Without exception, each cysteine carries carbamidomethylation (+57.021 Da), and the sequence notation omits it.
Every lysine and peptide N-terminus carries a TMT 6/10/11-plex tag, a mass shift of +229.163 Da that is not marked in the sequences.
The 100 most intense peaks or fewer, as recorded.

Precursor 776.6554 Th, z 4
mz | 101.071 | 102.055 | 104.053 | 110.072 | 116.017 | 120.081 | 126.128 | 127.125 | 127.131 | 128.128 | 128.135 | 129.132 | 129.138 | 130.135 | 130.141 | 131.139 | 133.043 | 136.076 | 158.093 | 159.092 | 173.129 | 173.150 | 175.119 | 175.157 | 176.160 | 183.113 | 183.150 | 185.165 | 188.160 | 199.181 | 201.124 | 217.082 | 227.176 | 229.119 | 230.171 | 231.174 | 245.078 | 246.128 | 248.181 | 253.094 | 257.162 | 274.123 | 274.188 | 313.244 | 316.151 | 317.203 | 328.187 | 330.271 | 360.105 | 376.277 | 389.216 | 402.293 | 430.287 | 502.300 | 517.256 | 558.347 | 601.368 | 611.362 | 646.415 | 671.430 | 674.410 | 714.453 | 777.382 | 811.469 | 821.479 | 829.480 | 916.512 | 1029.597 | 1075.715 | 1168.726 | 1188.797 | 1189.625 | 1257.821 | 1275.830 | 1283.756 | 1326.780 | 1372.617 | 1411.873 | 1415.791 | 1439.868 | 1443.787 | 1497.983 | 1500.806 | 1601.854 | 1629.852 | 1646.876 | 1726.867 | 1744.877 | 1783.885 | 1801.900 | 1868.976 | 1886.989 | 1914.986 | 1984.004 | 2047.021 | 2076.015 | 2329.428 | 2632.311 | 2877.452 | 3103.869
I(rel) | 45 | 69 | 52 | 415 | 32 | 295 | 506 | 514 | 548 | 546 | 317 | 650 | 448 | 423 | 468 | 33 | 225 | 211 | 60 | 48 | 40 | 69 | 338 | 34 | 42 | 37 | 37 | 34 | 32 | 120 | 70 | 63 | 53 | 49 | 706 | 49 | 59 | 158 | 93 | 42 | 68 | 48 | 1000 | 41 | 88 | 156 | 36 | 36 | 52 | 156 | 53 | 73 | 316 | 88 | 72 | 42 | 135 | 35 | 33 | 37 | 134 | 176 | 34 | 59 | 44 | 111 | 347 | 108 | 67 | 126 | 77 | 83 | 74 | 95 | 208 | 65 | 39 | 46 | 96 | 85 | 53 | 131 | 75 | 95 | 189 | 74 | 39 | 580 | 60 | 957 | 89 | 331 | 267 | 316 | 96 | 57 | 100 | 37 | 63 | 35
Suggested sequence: SIPFHKDCGEDGLCISDLVLDVR, 0.99
Modifications: only the fixed ones | Chemical formula: C129[13C]8H221N33[15N]2O42S2 | Calculated monoisotopic mass: 3102.5884 Da | Mass error: +1.3 ppm | Intensity explained: 81% | Organism: Homo sapiens | Neutral mass: 3102.592 Da | Peptide ends: one end was not made by the enzyme | Order not shown by the fragments: P3-F4
Interpreted peaks:
102.055: immonium E
110.072: immonium H
120.081: immonium F
126.128: tag reporter
127.125: tag reporter
127.131: tag reporter
128.128: tag reporter
128.135: tag reporter
129.132: tag reporter
129.138: tag reporter
130.135: tag reporter
130.141: tag reporter
131.139: tag reporter
133.043: immonium C(cam)
158.093: y1-NH3
173.129: int(IS-CO)
175.119: y1
183.113: int(IS-H2O)
201.124: int(IS)
217.082: int(ED-CO)
229.119: int(DL)
230.171: whole tag
231.174: whole tag+i
245.078: int(ED)
246.128: int(LC-CO)
257.162: y2-NH3
274.123: int(LC)
274.188: y2
316.151: int(ISD)
317.203: b1
328.187: int(DLV)
389.216: y3
402.293: a2
430.287: b2
502.300: y4
601.368: y5
646.415: a4
674.410: b4
714.453: y6
811.469: b5
829.480: y7
916.512: y8
1029.597: y9
1168.726: b6
1189.625: y10
1283.756: b7
1415.791: a8
1443.787: b8
1500.806: b9
1601.854: a10
1629.852: b10
1726.867: b11-H2O
1744.877: b11
1783.885: b12-H2O
1801.900: b12
1886.989: a13
1914.986: b13

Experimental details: This one is from Homo sapiens. Recorded for this sample: strain: iPSC line with NKX2-1 GFP and SFTPC tdTomato reporters; material: iPSC-derived alveolar epithelial type 2 cells; genotype: doxycycline-inducible KRAS G12D in AAVS1; extract: whole proteome; tmt mix: doxycycline vs vehicle. Digestion protease: trypsin. Acquisition instrument: Q Exactive HF-X. Where isotope peaks gave a fragment's charge, it was converted to its singly charged m/z.